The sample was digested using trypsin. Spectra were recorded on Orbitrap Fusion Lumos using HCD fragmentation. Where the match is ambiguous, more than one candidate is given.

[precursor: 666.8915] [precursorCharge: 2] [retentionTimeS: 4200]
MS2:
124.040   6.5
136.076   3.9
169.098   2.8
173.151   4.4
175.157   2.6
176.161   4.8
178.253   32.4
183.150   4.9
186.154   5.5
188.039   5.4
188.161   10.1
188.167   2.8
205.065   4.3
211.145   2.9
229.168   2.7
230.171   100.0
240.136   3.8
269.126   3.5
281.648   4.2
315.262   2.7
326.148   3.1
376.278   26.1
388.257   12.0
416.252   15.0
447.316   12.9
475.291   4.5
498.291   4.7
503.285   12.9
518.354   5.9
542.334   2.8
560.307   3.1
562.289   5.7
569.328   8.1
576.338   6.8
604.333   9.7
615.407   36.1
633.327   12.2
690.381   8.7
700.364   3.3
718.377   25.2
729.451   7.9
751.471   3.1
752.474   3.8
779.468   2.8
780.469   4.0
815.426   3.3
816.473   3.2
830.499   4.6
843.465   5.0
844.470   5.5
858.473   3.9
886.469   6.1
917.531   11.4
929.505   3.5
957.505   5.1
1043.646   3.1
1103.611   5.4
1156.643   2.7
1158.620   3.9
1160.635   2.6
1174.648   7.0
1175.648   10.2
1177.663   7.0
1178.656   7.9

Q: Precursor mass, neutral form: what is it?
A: The calculation (m/z − 1.00728) × 2 returns 1331.768 Da.

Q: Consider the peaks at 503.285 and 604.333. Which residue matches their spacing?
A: Between the peaks lies a gap of 101.048, matching threonine (T), for which the residue mass is 101.048.

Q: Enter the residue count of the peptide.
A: A total of 8 residues.

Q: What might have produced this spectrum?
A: (+229.16)-WSTNPAAK(+229.16)
How sure: very high, 99%
Also possible: none in contention

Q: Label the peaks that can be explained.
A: 230.171 is tag ion; 240.136 is int(PAA); 376.278 is y1+; 388.257 is a1+; 416.252 is b1+; 447.316 is y2+; 475.291 is a2+; 503.285 is b2+; 518.354 is y3+; 576.338 is a3+; 604.333 is b3+; 615.407 is y4+; 690.381 is a4+; 700.364 is b4-H2O+; 718.377 is b4+; 729.451 is y5+; 815.426 is b5+; 830.499 is y6+; 858.473 is a6+; 886.469 is b6+; 917.531 is y7+; 929.505 is a7+; 957.505 is b7+

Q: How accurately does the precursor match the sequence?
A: Since the calculated m/z is 666.8874, the error works out to +6.1 ppm.

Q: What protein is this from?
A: MucB/RseB N-terminal domain-containing protein (Dhaf_1090, B8FZS6), residues 195 to 202.